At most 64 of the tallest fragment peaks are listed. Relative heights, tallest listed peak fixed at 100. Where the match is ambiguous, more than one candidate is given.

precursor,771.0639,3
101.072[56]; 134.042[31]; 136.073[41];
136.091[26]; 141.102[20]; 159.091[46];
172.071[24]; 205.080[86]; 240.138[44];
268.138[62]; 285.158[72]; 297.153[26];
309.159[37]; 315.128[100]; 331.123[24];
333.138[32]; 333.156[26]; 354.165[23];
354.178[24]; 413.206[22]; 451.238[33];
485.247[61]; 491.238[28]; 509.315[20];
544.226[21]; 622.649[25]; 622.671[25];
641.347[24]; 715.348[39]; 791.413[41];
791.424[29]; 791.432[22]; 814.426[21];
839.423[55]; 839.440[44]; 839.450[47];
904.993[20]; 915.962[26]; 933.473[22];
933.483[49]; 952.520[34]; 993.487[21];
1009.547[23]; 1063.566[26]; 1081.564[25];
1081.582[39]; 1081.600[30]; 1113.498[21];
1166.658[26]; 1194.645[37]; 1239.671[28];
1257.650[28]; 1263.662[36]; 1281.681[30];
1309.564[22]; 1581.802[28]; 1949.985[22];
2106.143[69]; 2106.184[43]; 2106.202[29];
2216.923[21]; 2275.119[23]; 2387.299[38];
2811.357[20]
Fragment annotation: 134.042 = y1, 205.080 = y2, 333.138 = y3, 268.138 = b2, 509.315 = b4, 839.440 = b7, 952.520 = b8, 1081.564 = b9, 1194.645 = b10, 1281.681 = b11, 641.347 = b11(2+), 1581.802 = b13, 791.413 = b13(2+), 904.993 = b15(2+), 933.483 = b16(2+), 315.128 = y3-H2O, 485.247 = y5-H2O, 1063.566 = b9-H2O, 1263.662 = b11-H2O, 240.138 = a2, 1166.658 = a10, 285.158 = int LNG, 331.123 = int SQD, 101.072 = imm. Q, 159.091 = imm. W
Assignment: (-17.03)-QRLKSQDLELSWNLNGLQAD (very strong, 99%)
Modifications: cyclisation to pyroglutamate on the N-terminus | Precursor error: +4.1 ppm | Matched intensity: 48% | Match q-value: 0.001 | Organism: Homo sapiens | Stretches of unproven order: Q1-R2, L3-K4, S5-D7, W12-N13, L14-N15

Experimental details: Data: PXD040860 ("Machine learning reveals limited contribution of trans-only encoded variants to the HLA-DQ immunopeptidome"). The sample comes from Homo sapiens. HLA-DQ-bound peptides were purified with an HLA-DQ-specific antibody from 16 HLA-homozygous B lymphoblastoid cell lines covering 14 frequent HLA-DQ molecules. The data were used to train and evaluate a peptide presentation predictor and to test whether trans-only HLA-DQ alpha/beta variants contribute to the HLA-DQ immunopeptidome. Each cell line's eluate was fractionated by reversed-phase HPLC, and each fraction was run separately. Experimental condition: run type: fraction series; strain: IHW09004; material: HLA-homozygous B lymphoblastoid cells; medium: RPMI with 15% fetal bovine serum and sodium pyruvate; extract: HLA-DQ-bound peptides (SPVL3 antibody affinity eluate); fraction: RP-HPLC fraction 24. No protease was used to prepare these peptides. The spectra were recorded on TripleTOF 5600.